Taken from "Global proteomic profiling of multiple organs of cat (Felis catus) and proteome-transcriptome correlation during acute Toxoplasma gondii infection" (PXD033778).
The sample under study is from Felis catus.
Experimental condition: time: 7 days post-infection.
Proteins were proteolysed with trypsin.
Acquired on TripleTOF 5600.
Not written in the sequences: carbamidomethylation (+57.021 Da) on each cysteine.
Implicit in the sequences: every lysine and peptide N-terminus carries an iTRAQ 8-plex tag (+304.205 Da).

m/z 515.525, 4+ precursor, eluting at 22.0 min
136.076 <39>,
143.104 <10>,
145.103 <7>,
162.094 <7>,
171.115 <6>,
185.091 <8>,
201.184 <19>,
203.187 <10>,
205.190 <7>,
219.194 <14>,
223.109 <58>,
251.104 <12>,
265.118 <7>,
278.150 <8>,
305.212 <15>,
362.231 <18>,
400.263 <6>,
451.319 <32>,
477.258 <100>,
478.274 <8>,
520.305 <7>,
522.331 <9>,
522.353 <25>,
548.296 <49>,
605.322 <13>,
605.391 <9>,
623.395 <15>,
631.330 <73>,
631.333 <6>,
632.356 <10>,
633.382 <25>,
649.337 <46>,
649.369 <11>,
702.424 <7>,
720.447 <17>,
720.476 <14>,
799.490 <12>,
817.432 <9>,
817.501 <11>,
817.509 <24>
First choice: GDATVSYEDPPTAK [99%]
Molecular formula: C76[13C]14H143N21[15N]2O31
Intensity explained: 56%
Cleavages seen: 9 of 13
Protein's organism: Felis catus
Order taken from the database: V5-D9
Ions assigned:
mz,ion
136.076,immonium Y
251.104,internal SY
305.212,whole tag
362.231,b1
451.319,y1
477.258,b2
520.305,a3
522.353,y2
548.296,b3
605.391,y3-H2O
623.395,y3
631.333,b4-H2O
649.337,b4
720.447,y4
799.490,y5-H2O
817.432,b6-H2O
817.509,y5